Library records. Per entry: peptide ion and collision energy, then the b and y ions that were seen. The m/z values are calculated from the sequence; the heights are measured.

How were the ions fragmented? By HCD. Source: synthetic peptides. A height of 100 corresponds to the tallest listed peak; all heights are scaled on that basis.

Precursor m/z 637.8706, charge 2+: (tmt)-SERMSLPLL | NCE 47
• 958.539 (11.3) [y8]
• 933.503 (11.3) [b6]
• 829.496 (9.7) [y7]
• 820.418 (33.9) [b5]
• 733.386 (14.5) [b4]
• 602.346 (21.0) [b3]
• 572.323 (4.8) [b8^2]
• 515.781 (38.7) [b7^2]
• 467.255 (16.1) [b6^2]
• 455.323 (3.2) [y4]
• 446.245 (67.7) [b2]
• 410.713 (100.0) [b5^2]
• 367.197 (19.3) [b4^2]
• 342.239 (40.3) [y3]
• 317.202 (43.5) [b1]
• 245.186 (53.2) [y2]
• 132.102 (11.3) [y1]

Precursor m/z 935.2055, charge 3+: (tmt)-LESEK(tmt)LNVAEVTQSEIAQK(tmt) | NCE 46
• 1272.756 (9.0) [b7]
• 1158.714 (3.0) [b6]
• 1133.636 (4.0) [y8]
• 1045.629 (8.0) [b5]
• 1032.589 (3.0) [y7]
• 904.530 (9.0) [y6]
• 886.514 (5.0) [b12^2]
• 835.990 (6.0) [b11^2]
• 817.498 (6.0) [y5]
• 786.456 (28.0) [b10^2]
• 721.935 (30.0) [b9^2]
• 686.416 (31.0) [b8^2]
• 636.882 (100.0) [b7^2]
• 579.860 (21.0) [b6^2]
• 575.371 (52.0) [y3]
• 559.329 (14.0) [b3]
• 523.318 (24.0) [b5^2]
• 504.334 (39.0) [y2]
• 472.297 (37.0) [b2]
• 376.276 (73.0) [y1]
• 343.254 (37.0) [b1]

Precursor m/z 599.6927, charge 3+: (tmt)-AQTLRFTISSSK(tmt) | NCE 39
• 998.572 (15.0) [y7]
• 851.504 (19.0) [y6]
• 750.456 (32.0) [y5]
• 748.935 (14.0) [y11^2]
• 711.401 (8.0) [b11^2]
• 684.906 (6.0) [y10^2]
• 667.885 (5.0) [b10^2]
• 643.398 (29.0) [b4]
• 637.372 (100.0) [y4]
• 634.382 (5.0) [y9^2]
• 624.369 (5.0) [b9^2]
• 580.853 (6.0) [b8^2]
• 550.340 (47.0) [y3]
• 530.314 (43.0) [b3]
• 524.311 (12.0) [b7^2]
• 473.787 (2.0) [b6^2]
• 463.308 (30.0) [y2]
• 429.266 (25.0) [b2]
• 400.253 (36.0) [b5^2]
• 376.276 (41.0) [y1]
• 301.207 (25.0) [b1]

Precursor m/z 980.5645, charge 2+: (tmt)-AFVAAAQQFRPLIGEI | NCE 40
• 1659.922 (4.0) [y15]
• 1512.853 (7.0) [y14]
• 1413.785 (18.0) [y13]
• 1342.748 (12.0) [y12]
• 1271.711 (10.0) [y11]
• 1200.674 (6.0) [y10]
• 1163.641 (5.0) [b9]
• 1072.615 (4.0) [y9]
• 1016.573 (8.0) [b8]
• 944.556 (6.0) [y8]
• 915.017 (5.0) [b15^2]
• 888.514 (18.0) [b7]
• 797.488 (7.0) [y7]
• 765.443 (6.0) [b12^2]
• 760.456 (30.0) [b6]
• 689.418 (54.0) [b5]
• 660.375 (11.0) [b10^2]
• 641.387 (11.0) [y6]
• 618.381 (54.0) [b4]
• 547.344 (57.0) [b3]
• 448.276 (100.0) [b2]
• 431.250 (3.0) [y4]
• 301.207 (99.0) [b1]
• 132.102 (2.0) [y1]

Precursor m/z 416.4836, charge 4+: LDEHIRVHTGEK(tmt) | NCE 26
• 663.387 (5.0) [y4]
• 653.383 (3.0) [y9^2]
• 584.854 (7.0) [y8^2]
• 562.340 (15.0) [y3]
• 528.312 (4.0) [y7^2]
• 517.281 (100.0) [y11^3]
• 500.770 (3.0) [b8^2]
• 478.939 (20.0) [y10^3]
• 450.261 (3.0) [y6^2]
• 435.924 (12.0) [y9^3]
• 400.727 (3.0) [y5^2]
• 376.276 (17.0) [y1]
• 332.197 (3.0) [y4^2]
• 229.118 (4.0) [b2]

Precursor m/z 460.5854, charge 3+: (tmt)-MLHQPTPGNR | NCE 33
• 769.395 (2.0) [y7]
• 739.412 (10.0) [b4]
• 641.337 (100.0) [y6]
• 611.354 (70.0) [b3]
• 603.319 (1.0) [b9^2]
• 544.284 (13.0) [y5]
• 474.295 (65.0) [b2]
• 469.260 (3.0) [b6^2]
• 443.236 (72.0) [y4]
• 418.736 (2.0) [b5^2]
• 370.210 (52.0) [b4^2]
• 361.211 (19.0) [b1]
• 346.183 (5.0) [y3]
• 321.172 (6.0) [y6^2]
• 306.180 (26.0) [b3^2]
• 289.162 (1.0) [y2]
• 272.646 (2.0) [y5^2]
• 222.122 (10.0) [y4^2]
• 175.119 (12.0) [y1]

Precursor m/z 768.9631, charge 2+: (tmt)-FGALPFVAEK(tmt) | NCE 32
• 1161.651 (14.0) [b9]
• 1160.688 (17.0) [y9]
• 1103.666 (4.0) [y8]
• 1032.629 (18.0) [y7]
• 961.571 (11.0) [b7]
• 919.545 (100.0) [y6]
• 862.502 (8.0) [b6]
• 822.492 (6.0) [y5]
• 715.434 (2.0) [b5]
• 675.424 (9.0) [y4]
• 618.381 (84.0) [b4]
• 576.355 (22.0) [y3]
• 516.818 (1.0) [y7^2]
• 505.297 (57.0) [b3]
• 460.276 (2.0) [y6^2]
• 434.260 (9.0) [b2]
• 377.239 (17.0) [b1]
• 376.276 (24.0) [y1]

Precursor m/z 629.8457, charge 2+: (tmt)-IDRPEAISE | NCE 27
• 1024.599 (22.0) [b7]
• 916.437 (14.0) [y8]
• 801.410 (53.0) [y7]
• 645.309 (25.0) [y6]
• 614.382 (26.0) [b3]
• 556.319 (100.0) [b8^2]
• 512.803 (92.0) [b7^2]
• 458.281 (59.0) [b2]
• 456.261 (27.0) [b6^2]
• 420.742 (73.0) [b5^2]
• 348.177 (8.0) [y3]
• 343.254 (13.0) [b1]
• 235.092 (81.0) [y2]
• 148.060 (12.0) [y1]

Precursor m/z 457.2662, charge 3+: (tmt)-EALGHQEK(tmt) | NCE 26
• 737.414 (44.0) [b5]
• 633.377 (87.0) [y3]
• 600.355 (100.0) [b4]
• 543.334 (9.0) [b3]
• 505.318 (97.0) [y2]
• 497.761 (27.0) [b7^2]
• 433.240 (94.0) [b6^2]
• 414.232 (7.0) [y5^2]
• 385.722 (28.0) [y4^2]
• 376.276 (49.0) [y1]
• 369.211 (87.0) [b5^2]
• 317.192 (28.0) [y3^2]

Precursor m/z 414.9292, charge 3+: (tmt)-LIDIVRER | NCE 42
• 900.526 (1.0) [y7]
• 787.442 (2.0) [y6]
• 684.449 (4.0) [b4]
• 672.415 (2.0) [y5]
• 571.365 (70.0) [b3]
• 559.331 (3.0) [y4]
• 470.313 (5.0) [b6^2]
• 460.263 (3.0) [y3]
• 456.338 (24.0) [b2]
• 450.767 (10.0) [y7^2]
• 394.225 (6.0) [y6^2]
• 343.254 (78.0) [b1]
• 336.711 (100.0) [y5^2]
• 304.162 (25.0) [y2]
• 280.169 (11.0) [y4^2]
• 230.635 (4.0) [y3^2]
• 175.119 (67.0) [y1]

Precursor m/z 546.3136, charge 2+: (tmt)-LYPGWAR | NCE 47
• 846.471 (2.0) [b5]
• 749.373 (15.0) [y6]
• 660.392 (45.0) [b4]
• 603.370 (6.0) [b3]
• 586.310 (39.0) [y5]
• 506.318 (83.0) [b2]
• 489.257 (7.0) [y4]
• 432.235 (6.0) [y3]
• 343.254 (100.0) [b1]
• 293.658 (3.0) [y5^2]
• 246.156 (12.0) [y2]
• 175.119 (84.0) [y1]